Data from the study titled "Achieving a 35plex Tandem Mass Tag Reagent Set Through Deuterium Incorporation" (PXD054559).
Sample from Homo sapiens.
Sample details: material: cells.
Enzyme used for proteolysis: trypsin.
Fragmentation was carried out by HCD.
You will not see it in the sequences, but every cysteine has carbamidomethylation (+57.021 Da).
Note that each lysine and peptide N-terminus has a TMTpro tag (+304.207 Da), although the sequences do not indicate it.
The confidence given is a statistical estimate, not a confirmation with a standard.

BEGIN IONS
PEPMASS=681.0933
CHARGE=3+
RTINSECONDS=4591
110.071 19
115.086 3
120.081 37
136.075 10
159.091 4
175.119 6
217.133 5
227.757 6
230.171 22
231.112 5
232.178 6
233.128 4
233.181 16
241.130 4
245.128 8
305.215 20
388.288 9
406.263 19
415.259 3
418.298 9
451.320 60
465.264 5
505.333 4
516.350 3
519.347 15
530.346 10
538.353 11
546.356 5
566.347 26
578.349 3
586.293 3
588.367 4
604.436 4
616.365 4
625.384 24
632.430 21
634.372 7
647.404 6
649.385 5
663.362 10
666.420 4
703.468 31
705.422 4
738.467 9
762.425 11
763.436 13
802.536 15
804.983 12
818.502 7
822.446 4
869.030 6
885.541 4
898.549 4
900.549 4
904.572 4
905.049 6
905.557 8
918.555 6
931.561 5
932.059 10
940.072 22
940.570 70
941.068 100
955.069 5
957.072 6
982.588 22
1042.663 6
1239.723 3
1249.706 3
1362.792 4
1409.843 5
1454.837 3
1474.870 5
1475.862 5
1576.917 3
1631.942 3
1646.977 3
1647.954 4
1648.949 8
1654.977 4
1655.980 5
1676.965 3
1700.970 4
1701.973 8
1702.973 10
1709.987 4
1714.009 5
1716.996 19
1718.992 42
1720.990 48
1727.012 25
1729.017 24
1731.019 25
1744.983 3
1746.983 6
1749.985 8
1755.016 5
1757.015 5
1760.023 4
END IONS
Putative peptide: TLLAVTRPFISSK (0.50) / TILAVTRPFISSK (0.50)
Neutral mass: 2040.258 Da
Explained peaks, taking the likeliest candidate:
120.081  immonium F
305.215  tag ion
406.263  b1
451.320  y1
519.347  b2
530.346  b7^2
538.353  y2
604.436  a3
625.384  y3
632.430  b3
703.468  b4
705.422  y10^2
738.467  y4
802.536  b5
818.502  y12^2
885.541  y5
982.588  y6
1042.663  b7-NH3
1409.843  y10